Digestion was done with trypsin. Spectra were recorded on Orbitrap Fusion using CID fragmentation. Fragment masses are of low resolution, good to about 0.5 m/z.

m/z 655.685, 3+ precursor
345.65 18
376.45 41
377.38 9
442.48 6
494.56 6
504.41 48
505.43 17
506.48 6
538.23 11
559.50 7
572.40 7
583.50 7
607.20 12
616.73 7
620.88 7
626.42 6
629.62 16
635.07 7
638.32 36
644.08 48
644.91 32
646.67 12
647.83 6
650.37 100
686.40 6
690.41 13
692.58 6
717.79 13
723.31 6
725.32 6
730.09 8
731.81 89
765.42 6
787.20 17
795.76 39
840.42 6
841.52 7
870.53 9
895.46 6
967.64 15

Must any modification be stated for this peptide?
Yes. To report: a TMT 6/10/11-plex tag on K15.

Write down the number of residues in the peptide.
15 residues in total.

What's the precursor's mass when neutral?
The m/z less the proton mass (1.00728), all multiplied by 3, is 1964.033 Da.

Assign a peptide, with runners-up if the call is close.
- RLEALAADFSSNWQK(+229.16) | near certain, 99%

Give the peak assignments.
y1 at 376.45, y2 at 504.41, y3 at 690.41, y3++ at 345.65, y8++ at 620.88, b5 at 583.50, b7 at 725.32, b8 at 840.42, b9++ at 494.56, b10++ at 538.23, b12++ at 638.32, b13++ at 731.81, b14++ at 795.76, b11-H2O++ at 572.40, b12-H2O++ at 629.62, a6 at 626.42, y1 M+1 at 377.38, y2 M+1 at 505.43